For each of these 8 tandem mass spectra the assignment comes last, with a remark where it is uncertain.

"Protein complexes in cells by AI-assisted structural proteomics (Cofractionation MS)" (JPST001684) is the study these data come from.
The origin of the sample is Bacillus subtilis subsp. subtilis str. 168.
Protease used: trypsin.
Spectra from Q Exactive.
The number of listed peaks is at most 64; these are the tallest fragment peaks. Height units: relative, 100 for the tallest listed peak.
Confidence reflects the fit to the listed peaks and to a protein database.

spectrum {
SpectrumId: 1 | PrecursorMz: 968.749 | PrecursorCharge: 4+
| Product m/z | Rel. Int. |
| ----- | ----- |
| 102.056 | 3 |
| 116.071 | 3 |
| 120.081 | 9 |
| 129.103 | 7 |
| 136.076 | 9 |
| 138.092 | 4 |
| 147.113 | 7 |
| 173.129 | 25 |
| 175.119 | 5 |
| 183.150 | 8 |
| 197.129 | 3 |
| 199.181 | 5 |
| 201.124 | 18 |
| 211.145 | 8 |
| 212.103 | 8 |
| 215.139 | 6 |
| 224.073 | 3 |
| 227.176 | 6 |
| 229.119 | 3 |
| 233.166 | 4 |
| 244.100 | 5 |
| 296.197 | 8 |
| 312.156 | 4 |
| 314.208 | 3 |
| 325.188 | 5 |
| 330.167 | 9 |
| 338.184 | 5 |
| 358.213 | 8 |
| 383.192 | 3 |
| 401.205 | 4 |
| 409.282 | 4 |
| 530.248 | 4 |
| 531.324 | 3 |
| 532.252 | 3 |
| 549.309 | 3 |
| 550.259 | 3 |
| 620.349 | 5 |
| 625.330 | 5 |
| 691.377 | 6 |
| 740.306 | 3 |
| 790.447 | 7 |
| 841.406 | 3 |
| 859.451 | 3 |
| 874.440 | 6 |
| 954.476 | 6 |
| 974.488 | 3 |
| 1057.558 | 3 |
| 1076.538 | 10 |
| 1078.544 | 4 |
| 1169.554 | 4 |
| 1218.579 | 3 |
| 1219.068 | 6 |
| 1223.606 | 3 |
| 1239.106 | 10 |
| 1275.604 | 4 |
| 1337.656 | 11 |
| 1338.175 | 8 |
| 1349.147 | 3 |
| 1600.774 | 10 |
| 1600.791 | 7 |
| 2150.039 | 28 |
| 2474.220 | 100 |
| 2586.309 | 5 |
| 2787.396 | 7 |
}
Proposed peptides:
  TVEAELDTILLSIPNIPHESVPVGETE[Methyl]DDNVEVRK [0.30]
  TVEAELDTILLSIPNIPHESVPVGE[Methyl]TEDDNVEVRK [0.05]
Same sequence; the site is what is uncertain.
Fragment assignments, assuming the first: [(102.056, "imm(E)"), (129.103, "y1-H2O"), (147.113, "y1"), (173.129, "a2"), (183.150, "int(IP-CO)"), (197.129, "int(VP)"), (199.181, "int(IL-CO)"), (201.124, "b2"), (211.145, "int(IP)"), (212.103, "int(PN)"), (215.139, "int(TI)"), (227.176, "int(IL)"), (229.119, "int(VE)"), (296.197, "int(VPV)"), (312.156, "b3-H2O"), (314.208, "int(LLS)"), (325.188, "int(IPN)"), (330.167, "b3"), (383.192, "b4-H2O"), (401.205, "b4"), (530.248, "b5"), (531.324, "y4"), (550.259, "int(PHESV)"), (625.330, "b6-H2O"), (841.406, "b8-H2O"), (859.451, "y7"), (954.476, "b9-H2O"), (974.488, "y8"), (1078.544, "b20-NH3++"), (1218.579, "y10"), (1337.656, "y24++"), (1600.774, "y14"), (2150.039, "y19"), (2474.220, "y22"), (2787.396, "y25")]

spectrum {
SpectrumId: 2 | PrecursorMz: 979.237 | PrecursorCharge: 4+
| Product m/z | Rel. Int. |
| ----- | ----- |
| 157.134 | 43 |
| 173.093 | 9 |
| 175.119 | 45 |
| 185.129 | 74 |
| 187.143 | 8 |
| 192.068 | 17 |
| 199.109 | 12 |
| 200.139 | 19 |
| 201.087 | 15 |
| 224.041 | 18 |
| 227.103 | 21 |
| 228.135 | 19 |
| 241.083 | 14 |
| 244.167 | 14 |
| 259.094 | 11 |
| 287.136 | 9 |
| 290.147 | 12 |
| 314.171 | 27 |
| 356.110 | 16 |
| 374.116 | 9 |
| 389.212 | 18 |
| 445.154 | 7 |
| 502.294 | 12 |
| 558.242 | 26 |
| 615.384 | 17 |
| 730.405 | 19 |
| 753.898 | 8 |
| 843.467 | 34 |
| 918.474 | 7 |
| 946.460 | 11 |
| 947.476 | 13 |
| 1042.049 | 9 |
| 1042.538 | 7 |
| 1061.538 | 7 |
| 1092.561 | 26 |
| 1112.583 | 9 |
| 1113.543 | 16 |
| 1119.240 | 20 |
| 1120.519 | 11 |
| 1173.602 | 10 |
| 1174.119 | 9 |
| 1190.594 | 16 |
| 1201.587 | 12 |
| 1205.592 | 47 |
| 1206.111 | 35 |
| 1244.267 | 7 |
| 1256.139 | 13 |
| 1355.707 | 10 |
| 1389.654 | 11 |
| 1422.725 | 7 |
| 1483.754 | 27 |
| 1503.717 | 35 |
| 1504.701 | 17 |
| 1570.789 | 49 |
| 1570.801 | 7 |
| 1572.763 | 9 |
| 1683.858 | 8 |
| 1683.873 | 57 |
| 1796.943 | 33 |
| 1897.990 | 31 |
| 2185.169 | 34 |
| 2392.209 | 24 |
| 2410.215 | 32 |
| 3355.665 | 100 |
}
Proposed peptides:
  LAEEDPTFRTQTNPETGQTIISGM[Oxidation]GELHLDIIVDR via the M+1 peak [0.85]
  LAEEDPTFRTQTNPETGQTIISGMGELH[Oxidation]LDIIVDR via the M+1 peak [0.05]
Same sequence; the site is what is uncertain.
Explained intensity: 66%; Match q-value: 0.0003
Fragment assignments, assuming the first: [(157.134, "a2"), (173.093, "int(AE-CO)"), (175.119, "y1"), (185.129, "b2"), (199.109, "int(PT)"), (201.087, "int(AE)"), (227.103, "int(PE)"), (241.083, "int(EE-H2O)"), (259.094, "int(EE)"), (287.136, "int(TGQ)"), (290.147, "y2"), (314.171, "b3"), (356.110, "int(EED-H2O)"), (374.116, "int(EED)"), (389.212, "y3"), (445.154, "int(AEED)"), (502.294, "y4"), (558.242, "b5"), (615.384, "y5"), (730.405, "y6"), (918.474, "y25+++"), (1042.049, "y19++"), (1092.561, "y20++"), (1119.240, "y30+++"), (1389.654, "b12"), (1483.754, "y13"), (1503.717, "b13"), (1570.789, "y14"), (1683.873, "y15"), (1796.943, "y16"), (1897.990, "y17"), (2392.209, "y22-H2O"), (2410.215, "y22"), (3355.665, "y30")]

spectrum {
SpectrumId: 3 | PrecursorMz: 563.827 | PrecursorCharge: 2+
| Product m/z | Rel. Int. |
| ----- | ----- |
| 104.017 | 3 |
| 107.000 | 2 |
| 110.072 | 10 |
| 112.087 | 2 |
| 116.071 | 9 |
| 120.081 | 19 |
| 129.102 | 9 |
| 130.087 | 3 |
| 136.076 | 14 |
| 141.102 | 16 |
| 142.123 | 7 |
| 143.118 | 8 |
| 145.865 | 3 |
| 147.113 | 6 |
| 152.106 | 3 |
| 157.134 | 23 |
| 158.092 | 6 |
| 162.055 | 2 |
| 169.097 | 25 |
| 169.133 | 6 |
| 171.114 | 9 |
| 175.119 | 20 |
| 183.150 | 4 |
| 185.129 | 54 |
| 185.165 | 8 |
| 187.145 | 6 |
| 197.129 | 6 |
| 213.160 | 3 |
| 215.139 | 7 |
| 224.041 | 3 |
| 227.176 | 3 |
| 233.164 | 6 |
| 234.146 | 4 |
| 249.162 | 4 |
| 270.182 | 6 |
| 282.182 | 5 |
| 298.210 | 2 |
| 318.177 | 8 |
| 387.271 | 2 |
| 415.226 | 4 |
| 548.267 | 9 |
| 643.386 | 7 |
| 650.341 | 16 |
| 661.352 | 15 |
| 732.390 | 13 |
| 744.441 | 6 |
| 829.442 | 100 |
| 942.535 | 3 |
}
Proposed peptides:
  IAIPALTEE[Methyl]R [0.85]
Explained intensity: 64%; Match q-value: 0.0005
Fragment assignments: [(112.087, "imm(R-NH3)"), (141.102, "int(PA-CO)"), (157.134, "a2"), (158.092, "y1-NH3"), (169.097, "int(PA)"), (175.119, "y1"), (185.129, "b2"), (187.145, "int(LT-CO)"), (197.129, "int(LT-H2O)"), (215.139, "int(LT)"), (282.182, "int(AIP)"), (298.210, "b3"), (318.177, "y2"), (415.226, "y7++"), (548.267, "y4"), (661.352, "y5"), (732.390, "y6"), (829.442, "y7"), (942.535, "y8")]

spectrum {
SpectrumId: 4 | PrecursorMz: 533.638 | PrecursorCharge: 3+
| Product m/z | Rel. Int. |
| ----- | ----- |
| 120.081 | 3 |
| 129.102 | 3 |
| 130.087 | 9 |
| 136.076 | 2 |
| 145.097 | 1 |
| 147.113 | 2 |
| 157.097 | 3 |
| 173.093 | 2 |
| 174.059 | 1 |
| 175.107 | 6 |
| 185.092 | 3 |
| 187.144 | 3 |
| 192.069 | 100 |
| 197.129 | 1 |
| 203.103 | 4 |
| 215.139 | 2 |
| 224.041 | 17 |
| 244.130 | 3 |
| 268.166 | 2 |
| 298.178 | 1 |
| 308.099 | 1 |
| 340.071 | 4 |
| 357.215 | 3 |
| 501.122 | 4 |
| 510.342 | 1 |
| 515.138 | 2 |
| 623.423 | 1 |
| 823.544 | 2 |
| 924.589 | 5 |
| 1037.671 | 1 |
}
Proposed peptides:
  EGIAEAKLEIIN[Deamidated]GLK [0.35]
Fragment assignments: [(129.102, "y1-H2O"), (130.087, "y1-NH3"), (147.113, "y1")]

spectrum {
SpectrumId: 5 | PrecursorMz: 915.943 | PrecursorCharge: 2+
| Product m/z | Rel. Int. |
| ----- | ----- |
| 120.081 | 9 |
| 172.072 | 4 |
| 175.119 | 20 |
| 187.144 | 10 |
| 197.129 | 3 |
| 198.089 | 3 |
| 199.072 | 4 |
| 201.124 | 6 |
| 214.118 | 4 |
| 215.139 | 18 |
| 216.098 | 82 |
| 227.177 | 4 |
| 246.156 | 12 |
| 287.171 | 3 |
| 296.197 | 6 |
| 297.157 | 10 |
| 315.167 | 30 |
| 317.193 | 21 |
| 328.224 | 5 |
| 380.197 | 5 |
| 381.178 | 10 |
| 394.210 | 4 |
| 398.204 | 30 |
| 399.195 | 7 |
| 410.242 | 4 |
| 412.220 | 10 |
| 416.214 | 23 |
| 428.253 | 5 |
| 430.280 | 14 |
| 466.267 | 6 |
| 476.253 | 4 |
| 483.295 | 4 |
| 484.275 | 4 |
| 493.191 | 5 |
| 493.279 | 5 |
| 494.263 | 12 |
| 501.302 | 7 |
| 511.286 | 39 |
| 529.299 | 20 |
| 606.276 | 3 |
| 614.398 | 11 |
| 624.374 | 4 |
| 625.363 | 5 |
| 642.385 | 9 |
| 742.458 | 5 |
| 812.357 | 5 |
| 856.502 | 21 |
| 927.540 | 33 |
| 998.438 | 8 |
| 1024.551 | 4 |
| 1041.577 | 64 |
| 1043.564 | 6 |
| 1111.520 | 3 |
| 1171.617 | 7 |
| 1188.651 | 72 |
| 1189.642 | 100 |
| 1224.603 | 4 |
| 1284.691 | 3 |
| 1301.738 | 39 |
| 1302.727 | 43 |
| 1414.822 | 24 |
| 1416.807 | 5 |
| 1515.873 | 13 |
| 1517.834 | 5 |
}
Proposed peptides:
  FSEEIILWC[+71.0371]SQEFK via the M+1 peak [0.40]
Fragment assignments: [(120.081, "imm(F)"), (493.191, "b4"), (606.276, "b5"), (812.357, "y6"), (998.438, "y7"), (1111.520, "y8"), (1224.603, "y9")]

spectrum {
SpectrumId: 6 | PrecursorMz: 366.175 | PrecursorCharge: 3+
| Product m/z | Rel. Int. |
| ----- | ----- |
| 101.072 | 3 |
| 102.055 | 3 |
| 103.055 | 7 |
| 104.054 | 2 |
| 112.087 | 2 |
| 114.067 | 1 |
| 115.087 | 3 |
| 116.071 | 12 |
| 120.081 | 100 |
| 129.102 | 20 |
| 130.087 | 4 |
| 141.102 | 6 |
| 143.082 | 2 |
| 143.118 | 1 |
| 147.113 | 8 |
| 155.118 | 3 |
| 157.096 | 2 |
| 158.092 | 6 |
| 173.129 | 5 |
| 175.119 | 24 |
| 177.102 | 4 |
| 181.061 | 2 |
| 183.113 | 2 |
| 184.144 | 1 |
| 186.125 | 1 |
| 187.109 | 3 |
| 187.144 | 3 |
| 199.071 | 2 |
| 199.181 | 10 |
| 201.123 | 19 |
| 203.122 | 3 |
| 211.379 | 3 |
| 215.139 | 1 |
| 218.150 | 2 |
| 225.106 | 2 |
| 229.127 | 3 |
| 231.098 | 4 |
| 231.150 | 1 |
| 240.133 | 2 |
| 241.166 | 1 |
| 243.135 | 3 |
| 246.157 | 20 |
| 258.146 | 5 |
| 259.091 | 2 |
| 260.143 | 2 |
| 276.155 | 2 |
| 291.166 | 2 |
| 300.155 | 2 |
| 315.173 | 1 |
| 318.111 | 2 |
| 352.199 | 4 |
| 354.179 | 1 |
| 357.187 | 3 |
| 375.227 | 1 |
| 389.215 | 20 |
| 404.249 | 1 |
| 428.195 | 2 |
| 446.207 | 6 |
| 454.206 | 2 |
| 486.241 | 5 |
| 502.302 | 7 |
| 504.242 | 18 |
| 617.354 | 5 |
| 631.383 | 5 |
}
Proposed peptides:
  KMEGFDE[Methyl]AR [0.85]
Explained intensity: 54%; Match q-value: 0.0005
Fragment assignments: [(102.055, "imm(E)"), (104.054, "imm(M)"), (112.087, "imm(R-NH3)"), (120.081, "imm(F)"), (158.092, "y1-NH3"), (175.119, "y1"), (229.127, "y2-NH3"), (231.098, "int(DE[Methyl]-CO)"), (246.157, "y2"), (259.091, "int(DE[Methyl])"), (260.143, "b2"), (318.111, "int(MEG)"), (389.215, "y3"), (428.195, "b4-H2O"), (446.207, "b4"), (504.242, "y4")]

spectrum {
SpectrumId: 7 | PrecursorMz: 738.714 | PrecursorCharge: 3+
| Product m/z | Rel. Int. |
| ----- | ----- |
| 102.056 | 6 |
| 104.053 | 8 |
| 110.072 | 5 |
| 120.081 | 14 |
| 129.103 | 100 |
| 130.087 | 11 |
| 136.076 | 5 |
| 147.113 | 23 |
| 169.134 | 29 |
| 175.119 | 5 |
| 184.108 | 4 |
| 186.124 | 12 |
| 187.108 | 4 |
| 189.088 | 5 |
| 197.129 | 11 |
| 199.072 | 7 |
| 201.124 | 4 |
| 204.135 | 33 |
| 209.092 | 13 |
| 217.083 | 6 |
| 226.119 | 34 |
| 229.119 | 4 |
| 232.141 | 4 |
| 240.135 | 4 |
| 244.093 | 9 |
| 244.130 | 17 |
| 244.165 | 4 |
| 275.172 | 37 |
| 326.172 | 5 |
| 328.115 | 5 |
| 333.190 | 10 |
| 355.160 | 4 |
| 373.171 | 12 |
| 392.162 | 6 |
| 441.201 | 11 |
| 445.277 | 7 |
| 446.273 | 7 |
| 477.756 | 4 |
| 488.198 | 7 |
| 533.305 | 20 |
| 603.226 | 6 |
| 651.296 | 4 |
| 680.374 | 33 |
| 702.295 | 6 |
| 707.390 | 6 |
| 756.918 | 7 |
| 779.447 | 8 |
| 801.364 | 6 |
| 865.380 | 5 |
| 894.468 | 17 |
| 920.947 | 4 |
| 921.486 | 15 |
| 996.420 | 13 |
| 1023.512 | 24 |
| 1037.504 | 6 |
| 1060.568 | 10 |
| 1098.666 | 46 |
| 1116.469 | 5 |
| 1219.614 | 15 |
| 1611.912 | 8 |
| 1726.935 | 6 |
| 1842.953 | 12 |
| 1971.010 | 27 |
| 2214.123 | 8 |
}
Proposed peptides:
  DKEDDVVEADIRGVVEAVAGK [0.85]
  DKEDDVVEADIRGVVEAAVGK [0.05]
Another sequence also explains some of the peaks.
Explained intensity: 57%
Fragment assignments, assuming the first: [(102.056, "imm(E)"), (129.103, "y1-H2O"), (130.087, "y1-NH3"), (147.113, "y1"), (186.124, "y2-H2O"), (187.108, "y2-NH3"), (201.124, "int(VE-CO)"), (204.135, "y2"), (226.119, "b2-H2O"), (229.119, "int(VE)"), (244.130, "b2"), (275.172, "y3"), (355.160, "b3-H2O"), (373.171, "b3"), (445.277, "y5"), (488.198, "b4"), (603.226, "b5"), (702.295, "b6"), (707.390, "y14++"), (756.918, "y15++"), (801.364, "b7"), (920.947, "b17++"), (921.486, "y18++"), (1098.666, "y11"), (1116.469, "b10"), (1611.912, "y16"), (1726.935, "y17"), (1971.010, "y19"), (2214.123, "prec")]

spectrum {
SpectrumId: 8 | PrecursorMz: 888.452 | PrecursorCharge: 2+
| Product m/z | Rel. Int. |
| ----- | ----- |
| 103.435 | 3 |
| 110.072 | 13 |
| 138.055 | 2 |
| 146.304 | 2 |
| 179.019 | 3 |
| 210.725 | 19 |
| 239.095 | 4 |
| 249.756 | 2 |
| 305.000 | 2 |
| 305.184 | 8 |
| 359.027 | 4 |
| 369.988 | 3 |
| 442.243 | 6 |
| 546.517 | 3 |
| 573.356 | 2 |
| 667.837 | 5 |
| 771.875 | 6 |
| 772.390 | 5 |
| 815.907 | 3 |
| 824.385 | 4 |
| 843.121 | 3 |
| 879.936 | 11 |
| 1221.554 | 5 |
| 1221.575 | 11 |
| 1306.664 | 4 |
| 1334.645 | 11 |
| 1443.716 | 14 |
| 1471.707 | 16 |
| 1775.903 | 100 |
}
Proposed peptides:
  FRAHE[Methyl]HSVENLHASK [0.15]
  FRAHEHSVE[Methyl]NLHASK [0.15]
  FR[Methyl]AHEHSVENLHASK [0.10]
Same sequence; the site is what is uncertain.
Fragment assignments, assuming the first: [(110.072, "imm(H)"), (305.184, "y3"), (442.243, "y4"), (667.837, "b11++"), (771.875, "b13++"), (879.936, "prec-NH3++"), (1221.575, "b10"), (1306.664, "a11"), (1334.645, "b11"), (1443.716, "a12"), (1471.707, "b12"), (1775.903, "prec")]